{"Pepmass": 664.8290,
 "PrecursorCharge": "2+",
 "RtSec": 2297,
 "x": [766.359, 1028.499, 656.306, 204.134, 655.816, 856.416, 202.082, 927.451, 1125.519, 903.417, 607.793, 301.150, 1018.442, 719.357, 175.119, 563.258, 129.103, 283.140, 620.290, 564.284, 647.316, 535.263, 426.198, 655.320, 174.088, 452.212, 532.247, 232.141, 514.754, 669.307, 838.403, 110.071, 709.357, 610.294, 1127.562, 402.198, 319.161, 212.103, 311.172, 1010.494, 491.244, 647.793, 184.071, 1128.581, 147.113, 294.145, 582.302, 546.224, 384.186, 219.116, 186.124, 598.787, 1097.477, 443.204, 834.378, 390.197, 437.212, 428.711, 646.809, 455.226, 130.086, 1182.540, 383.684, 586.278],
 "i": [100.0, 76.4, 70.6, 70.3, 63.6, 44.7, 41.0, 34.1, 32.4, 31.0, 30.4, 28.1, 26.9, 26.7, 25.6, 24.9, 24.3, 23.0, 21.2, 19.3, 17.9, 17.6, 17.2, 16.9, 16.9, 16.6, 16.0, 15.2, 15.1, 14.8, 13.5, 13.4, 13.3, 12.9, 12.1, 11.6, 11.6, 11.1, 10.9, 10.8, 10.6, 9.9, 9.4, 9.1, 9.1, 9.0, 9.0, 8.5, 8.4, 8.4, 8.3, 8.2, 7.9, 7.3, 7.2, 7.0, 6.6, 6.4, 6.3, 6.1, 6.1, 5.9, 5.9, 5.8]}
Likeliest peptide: NSVTAHVETADGK
Probability correct: 0.99
Modified residues: none
Intensity explained: 64%
Backbone bonds with an ion: 11 of 12
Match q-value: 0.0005
Observed mass: 1327.643 Da
Stretches of unproven order: N1-S2
Annotated peaks: 147.113 y1, 204.134 y2, 319.161 y3, 390.197 y4, 491.244 y5, 620.290 y6, 719.357 y7, 856.416 y8, 428.711 y8++, 927.451 y9, 1028.499 y10, 514.754 y10++, 1127.562 y11, 564.284 y11++, 202.082 b2, 301.150 b3, 402.198 b4, 610.294 b6, 709.357 b7, 838.403 b8, 1010.494 b10, 1125.519 b11, 563.258 b11++, 1182.540 b12, 129.103 y1-H2O, 130.086 y1-NH3, 186.124 y2-H2O, 184.071 b2-H2O, 283.140 b3-H2O, 384.186 b4-H2O, 455.226 b5-H2O, 174.088 a2, 582.302 a6, 655.816 parent-H2O++, 656.306 parent-NH3++, 437.212 AHVE internal, 110.071 imm H

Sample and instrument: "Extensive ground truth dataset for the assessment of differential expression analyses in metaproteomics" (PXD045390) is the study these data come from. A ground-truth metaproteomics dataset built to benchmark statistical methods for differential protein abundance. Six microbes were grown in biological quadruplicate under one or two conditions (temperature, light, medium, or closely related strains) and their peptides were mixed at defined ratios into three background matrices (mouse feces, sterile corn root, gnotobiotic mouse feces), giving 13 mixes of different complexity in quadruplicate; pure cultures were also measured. The enzyme used for digestion was trypsin. MS instrument: Orbitrap Exploris 480 | fragmentation: HCD.